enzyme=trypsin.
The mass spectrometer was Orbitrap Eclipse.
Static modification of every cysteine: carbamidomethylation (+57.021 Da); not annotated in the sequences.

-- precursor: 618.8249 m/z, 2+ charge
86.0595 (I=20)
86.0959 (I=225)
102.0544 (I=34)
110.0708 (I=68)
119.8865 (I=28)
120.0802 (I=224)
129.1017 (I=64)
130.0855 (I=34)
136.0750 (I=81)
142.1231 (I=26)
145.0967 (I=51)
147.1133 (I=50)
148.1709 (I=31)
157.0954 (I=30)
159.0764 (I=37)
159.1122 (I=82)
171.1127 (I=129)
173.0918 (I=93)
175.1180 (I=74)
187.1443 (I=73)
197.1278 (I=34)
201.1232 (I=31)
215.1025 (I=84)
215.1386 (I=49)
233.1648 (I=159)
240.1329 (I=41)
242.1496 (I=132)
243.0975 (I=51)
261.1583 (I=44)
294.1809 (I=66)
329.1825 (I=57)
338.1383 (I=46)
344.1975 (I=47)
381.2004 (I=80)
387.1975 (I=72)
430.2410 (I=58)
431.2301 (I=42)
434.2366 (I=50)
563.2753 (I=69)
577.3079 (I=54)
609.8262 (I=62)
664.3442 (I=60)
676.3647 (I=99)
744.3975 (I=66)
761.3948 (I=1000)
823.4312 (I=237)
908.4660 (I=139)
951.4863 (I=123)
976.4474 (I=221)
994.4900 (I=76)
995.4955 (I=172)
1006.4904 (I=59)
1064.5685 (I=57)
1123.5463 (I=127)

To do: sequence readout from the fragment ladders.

Since the precursor at m/z 618.8249 has charge 2+, its neutral mass is 1235.635 Da.

y ladder as read from the C-terminus, with water plus a proton (19.018) as the base:
y1 175.1180: +156.1002 = R
y? 430.2410: +255.1230 = residues not identified by this step
y? 577.3079: +147.0669 = F
y? 664.3442: +87.0363 = S
y? 761.3948: +97.0506 = P
y? 908.4660: +147.0712 = F
y? 995.4955: +87.0295 = S
y? 1123.5463: +128.0508 = a gap that could be Q, or A + G
MH+ - last y ion: 113.10 = L/I

b series from the N-terminal end, starting value H+ (1.007):
b2 171.1127: +170.1054 = a gap that could be A + V, or G + L/I
b3 242.1496: +71.0369 = A
b4 329.1825: +87.0329 = S

Across the two ladders, b 171.1127 to the complement of y 1123.5463: 57.01 = G

Partial sequence: LGASFPSF<gap 255.1230>R. L = Leu or Ile.

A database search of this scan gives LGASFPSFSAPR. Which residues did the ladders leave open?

Gap 255.1230 -> SAP (255.122)
Peptide mass: 1235.630 Da (calculated).

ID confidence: 99%
Assigned peaks:
* 175.1180 = y1 +R
* 430.2410 = y4 +SAP
* 577.3079 = y5 +F
* 664.3442 = y6 +S
* 761.3948 = y7 +P
* 381.2004 = y7^2
* 908.4660 = y8 +F
* 995.4955 = y9 +S
* 1123.5463 = y11 +GA
* 171.1127 = b2 +LG
* 242.1496 = b3 +A
* 329.1825 = b4 +S
* 159.0764 = internal AS
* 86.0959 = immonium L/I
* 120.0802 = immonium F